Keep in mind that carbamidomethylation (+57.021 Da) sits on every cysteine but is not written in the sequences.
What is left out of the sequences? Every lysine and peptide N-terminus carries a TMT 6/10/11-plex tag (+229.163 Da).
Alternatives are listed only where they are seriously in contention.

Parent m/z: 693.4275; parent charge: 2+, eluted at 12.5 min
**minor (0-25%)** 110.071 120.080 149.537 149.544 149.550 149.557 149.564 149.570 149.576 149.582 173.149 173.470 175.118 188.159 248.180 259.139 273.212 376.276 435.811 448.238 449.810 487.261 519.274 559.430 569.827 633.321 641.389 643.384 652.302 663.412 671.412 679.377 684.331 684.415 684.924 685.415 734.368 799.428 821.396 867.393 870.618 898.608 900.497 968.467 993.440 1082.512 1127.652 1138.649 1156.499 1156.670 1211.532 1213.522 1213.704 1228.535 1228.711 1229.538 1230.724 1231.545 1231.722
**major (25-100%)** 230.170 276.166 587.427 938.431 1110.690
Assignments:
y(1)	175.118
y(2)	276.166
y(7)	799.428
b(1)	587.427
b(4)	898.608
b(4)++	449.810
b(6)	1110.690
y(2)-NH3	259.139
a(1)	559.430
a(4)	870.618
whole tag	230.170
Best match: KPTIPDTR
Confidence: good, 90%
Molecular formula: C56[13C]8H110N14[15N]2O17
Precursor error: -2.8 ppm
From protein: HMG box domain-containing protein (CTHT_0009550, G0S0C7)
Protein's organism: Chaetomium thermophilum
Observed mass: 1384.840 Da
Stretches of unproven order: P2-I4, P5-D6

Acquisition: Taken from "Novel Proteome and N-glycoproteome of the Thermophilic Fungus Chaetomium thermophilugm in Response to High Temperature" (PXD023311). Species of origin: Thermochaetoides thermophila. The digesting enzyme was trypsin. The mass spectrometer used was Q Exactive Plus, with HCD as the fragmentation method.